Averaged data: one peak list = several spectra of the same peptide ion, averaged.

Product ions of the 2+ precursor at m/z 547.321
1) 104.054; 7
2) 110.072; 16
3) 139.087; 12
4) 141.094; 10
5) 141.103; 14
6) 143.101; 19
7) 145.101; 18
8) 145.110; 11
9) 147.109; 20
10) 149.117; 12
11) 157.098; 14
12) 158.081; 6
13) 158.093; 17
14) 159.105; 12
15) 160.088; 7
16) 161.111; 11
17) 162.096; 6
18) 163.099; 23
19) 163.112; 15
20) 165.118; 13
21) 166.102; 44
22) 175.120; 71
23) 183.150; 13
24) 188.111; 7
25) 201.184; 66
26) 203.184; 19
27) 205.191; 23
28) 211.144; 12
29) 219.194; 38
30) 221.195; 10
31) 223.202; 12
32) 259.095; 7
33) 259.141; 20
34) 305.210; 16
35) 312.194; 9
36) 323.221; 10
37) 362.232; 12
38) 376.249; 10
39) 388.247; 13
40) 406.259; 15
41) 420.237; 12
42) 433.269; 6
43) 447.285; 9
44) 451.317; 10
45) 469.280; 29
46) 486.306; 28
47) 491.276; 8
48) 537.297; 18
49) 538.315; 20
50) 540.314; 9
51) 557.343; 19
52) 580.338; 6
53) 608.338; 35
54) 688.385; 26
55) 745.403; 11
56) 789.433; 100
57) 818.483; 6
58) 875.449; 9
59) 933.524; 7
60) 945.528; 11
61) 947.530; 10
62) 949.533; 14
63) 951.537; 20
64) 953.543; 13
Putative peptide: [iTRAQ8plex]-TMAPLTR
How sure: 99%
Theoretical neutral mass: 1092.6268 Da; Share of listed intensity explained: 31%; Backbone bonds with an ion: 5 of 6; Protein match: Chaperone protein YcdY (ycdY, P75915); Protein positions: 162-168; Order taken from the database: P4-L5
Peaks accounted for:
175.120,y(1)
486.306,y(4)
557.343,y(5)
688.385,y(6)
406.259,b(1)
537.297,b(2)
608.338,b(3)
818.483,b(5)
158.093,y(1)-NH3
259.141,y(2)-NH3
469.280,y(4)-NH3
540.314,y(5)-NH3
580.338,a(3)
538.315,precursor-H2O(2+)
312.194,int(PLT)
104.054,imm(M)
305.210,cleaved tag

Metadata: The sample was taken from Escherichia coli. Fragmentation used: HCD.